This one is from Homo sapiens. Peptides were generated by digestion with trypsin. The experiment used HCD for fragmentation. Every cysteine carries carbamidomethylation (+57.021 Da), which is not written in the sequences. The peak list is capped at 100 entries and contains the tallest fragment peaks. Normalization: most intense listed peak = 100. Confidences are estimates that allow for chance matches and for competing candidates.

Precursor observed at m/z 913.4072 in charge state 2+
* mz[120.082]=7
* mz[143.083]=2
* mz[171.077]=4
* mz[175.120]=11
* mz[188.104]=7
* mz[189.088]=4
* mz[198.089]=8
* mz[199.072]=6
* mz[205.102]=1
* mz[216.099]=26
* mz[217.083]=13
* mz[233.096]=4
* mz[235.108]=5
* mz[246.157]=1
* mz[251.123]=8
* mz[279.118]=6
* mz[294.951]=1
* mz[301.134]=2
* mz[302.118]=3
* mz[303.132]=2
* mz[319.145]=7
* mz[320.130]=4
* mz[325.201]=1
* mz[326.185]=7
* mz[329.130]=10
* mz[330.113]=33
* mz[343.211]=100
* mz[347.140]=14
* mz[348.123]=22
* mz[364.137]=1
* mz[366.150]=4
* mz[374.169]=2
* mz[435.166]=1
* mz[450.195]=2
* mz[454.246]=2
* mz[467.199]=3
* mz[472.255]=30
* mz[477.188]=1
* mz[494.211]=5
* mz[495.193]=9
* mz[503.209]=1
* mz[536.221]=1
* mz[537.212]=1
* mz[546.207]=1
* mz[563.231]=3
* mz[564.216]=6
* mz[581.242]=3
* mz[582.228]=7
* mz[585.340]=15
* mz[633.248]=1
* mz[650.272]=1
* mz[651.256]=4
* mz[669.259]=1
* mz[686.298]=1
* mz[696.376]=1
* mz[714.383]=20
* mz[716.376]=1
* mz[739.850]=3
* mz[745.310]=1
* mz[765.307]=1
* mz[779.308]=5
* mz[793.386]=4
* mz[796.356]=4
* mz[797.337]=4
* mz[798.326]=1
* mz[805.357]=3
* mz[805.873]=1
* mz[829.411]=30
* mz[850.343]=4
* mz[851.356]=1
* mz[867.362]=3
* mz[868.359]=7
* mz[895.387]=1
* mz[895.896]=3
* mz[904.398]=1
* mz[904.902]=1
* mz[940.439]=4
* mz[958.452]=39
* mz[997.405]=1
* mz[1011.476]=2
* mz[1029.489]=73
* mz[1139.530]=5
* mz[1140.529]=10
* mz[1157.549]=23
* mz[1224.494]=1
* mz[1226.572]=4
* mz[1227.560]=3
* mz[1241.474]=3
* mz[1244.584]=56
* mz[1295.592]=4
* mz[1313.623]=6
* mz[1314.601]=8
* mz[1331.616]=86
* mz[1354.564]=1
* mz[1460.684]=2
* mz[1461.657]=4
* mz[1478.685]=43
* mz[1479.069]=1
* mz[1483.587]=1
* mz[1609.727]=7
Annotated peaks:
mz,ion
175.12,y1 +R
246.16,y2 +A
343.21,y3 +P
472.26,y4 +E
585.34,y5 +L
714.38,y6 +E
829.41,y7 +D
958.45,y8 +E
1029.49,y9 +A
1157.55,y10 +Q
1244.58,y11 +S
1331.62,y12 +S
1478.69,y13 +F
739.85,y13^2+
1609.73,y14 +M
217.08,b2 +N(deam)T
348.12,b3 +M
495.19,b4 +F
582.23,b5 +S
669.26,b6 +S
868.36,b8 +QA
997.41,b9 +E
1241.47,b11 +DE
1354.56,b12 +L
1483.59,b13 +E
325.20,y3-H2O
326.19,y3-NH3
454.25,y4-H2O
696.38,y6-H2O
940.44,y8-H2O
1011.48,y9-H2O
1139.53,y10-H2O
1140.53,y10-NH3
1226.57,y11-H2O
1227.56,y11-NH3
1314.60,y12-NH3
1460.68,y13-H2O
1461.66,y13-NH3
796.36,y14-H2O^2+
199.07,b2-H2O
330.11,b3-H2O
477.19,b4-H2O
564.22,b5-H2O
779.31,b7-H2O
850.34,b8-H2O
189.09,a2
320.13,a3
467.20,a4
904.40,prec-H2O^2+
188.10,int(SQ-CO)
198.09,int(SQ-H2O)
205.10,int(TM-CO)
216.10,int(SQ)
233.10,int(TM)
235.11,int(FS)
251.12,int(MF-CO)
279.12,int(MF)
303.13,int(SSQ)
366.15,int(MFS)
374.17,int(SSQA)
120.08,immonium F
904.90,prec-H2O^2+ iso1
Top candidate: N(deam)TMFSSQAEDELEPAR
Conf.: 0.98
Modified residues: deamidation on N1; Theoretical neutral mass: 1824.7836 Da; Mass error: +8.9 ppm; Backbone bonds with an ion: 14 of 15; Species: Homo sapiens